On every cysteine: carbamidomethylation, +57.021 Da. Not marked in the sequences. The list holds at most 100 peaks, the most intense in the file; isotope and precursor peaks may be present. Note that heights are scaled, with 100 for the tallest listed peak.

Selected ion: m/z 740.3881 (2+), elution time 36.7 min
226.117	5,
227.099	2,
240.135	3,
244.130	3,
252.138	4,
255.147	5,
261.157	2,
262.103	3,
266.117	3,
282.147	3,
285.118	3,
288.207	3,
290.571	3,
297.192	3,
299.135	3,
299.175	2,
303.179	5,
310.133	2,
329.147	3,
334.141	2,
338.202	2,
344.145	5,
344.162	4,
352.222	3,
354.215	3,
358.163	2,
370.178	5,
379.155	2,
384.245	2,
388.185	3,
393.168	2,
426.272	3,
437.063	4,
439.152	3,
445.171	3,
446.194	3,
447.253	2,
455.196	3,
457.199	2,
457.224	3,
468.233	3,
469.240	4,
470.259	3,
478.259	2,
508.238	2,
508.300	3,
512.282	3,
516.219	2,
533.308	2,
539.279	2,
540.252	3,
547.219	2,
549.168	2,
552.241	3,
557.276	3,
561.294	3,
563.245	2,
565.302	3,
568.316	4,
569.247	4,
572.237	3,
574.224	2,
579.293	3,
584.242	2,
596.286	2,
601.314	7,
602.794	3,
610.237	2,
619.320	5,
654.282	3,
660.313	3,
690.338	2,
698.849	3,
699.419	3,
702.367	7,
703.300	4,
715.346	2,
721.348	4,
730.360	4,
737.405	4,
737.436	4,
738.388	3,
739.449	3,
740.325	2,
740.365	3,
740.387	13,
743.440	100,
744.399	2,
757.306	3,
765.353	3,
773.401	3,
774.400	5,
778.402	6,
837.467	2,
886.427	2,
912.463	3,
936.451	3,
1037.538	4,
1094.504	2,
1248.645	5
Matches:
* ILDDLHAHLYNR, 90%
PTMs: none
Theoretical neutral mass: 1478.7630 Da
Share of listed intensity explained: 9%
Cleavages seen: 4 of 11
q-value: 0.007
Fragment ions: 740.387 -> parent++, 702.367 -> y5+, 778.402 -> b7+, 565.302 -> y4+, 512.282 -> y8++, 773.401 -> y6+, 457.224 -> b4+

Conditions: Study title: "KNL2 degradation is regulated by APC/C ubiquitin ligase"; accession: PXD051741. organism=Arabidopsis thaliana. Conditions of this sample: extract: IgG bead affinity purification, in-gel tryptic digest. Digested with trypsin. Acquisition instrument: maXis.